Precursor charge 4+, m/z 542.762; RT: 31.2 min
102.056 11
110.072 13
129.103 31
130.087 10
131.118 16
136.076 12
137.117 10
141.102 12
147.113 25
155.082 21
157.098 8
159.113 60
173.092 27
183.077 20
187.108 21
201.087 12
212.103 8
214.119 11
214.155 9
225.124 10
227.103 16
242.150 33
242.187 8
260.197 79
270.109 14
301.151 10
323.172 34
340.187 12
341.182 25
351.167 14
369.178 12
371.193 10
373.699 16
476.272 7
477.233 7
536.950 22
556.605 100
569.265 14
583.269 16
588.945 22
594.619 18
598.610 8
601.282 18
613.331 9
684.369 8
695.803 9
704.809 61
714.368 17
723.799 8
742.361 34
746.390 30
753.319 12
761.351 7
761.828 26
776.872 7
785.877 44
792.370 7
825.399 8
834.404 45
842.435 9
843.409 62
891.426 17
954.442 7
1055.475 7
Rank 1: EASVNPSGAREEQEAHTDLK (0.99)
PTMs: none
Formula: C88H142N28O36
Theoretical neutral mass: 2167.0142 Da
Explained intensity: 52%
From protein: Retrotransposon-like protein 1 (RTL1, A6NKG5)
Protein positions: 123-142
Taxon: Homo sapiens
Observed mass: 2167.019 Da
Peak identities:
- a1, 102.056
- immonium H, 110.072
- y1-H2O, 129.103
- y1-NH3, 130.087
- y1, 147.113
- int(SV-CO), 159.113
- a2, 173.092
- b2-H2O, 183.077
- int(SV), 187.108
- b2, 201.087
- int(NP), 212.103
- int(VN), 214.119
- y2-H2O, 242.187
- y2, 260.197
- b3-H2O, 270.109
- int(SVN), 301.151
- b4-H2O, 369.178
- y4, 476.272
- y15^3, 556.605
- y16^3, 594.619
- b17^3, 598.610
- y5, 613.331
- y6, 684.369
- y13^2, 742.361
- y14-H2O^2, 776.872
- y14^2, 785.877
- y15-H2O^2, 825.399
- y15^2, 834.404
- y16^2, 891.426

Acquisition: Derived from Homo sapiens. Sample details: strain: SH-SY5Y; material: cells; genotype: tetracycline-inducible TrkA expression, induced; treatment: NGF, unstimulated control (SILAC mix); method: Q Exactive, triple SILAC labelling; silac time points: 0, 10, 45 min. Digestion protease: trypsin. The experiment used HCD for fragmentation.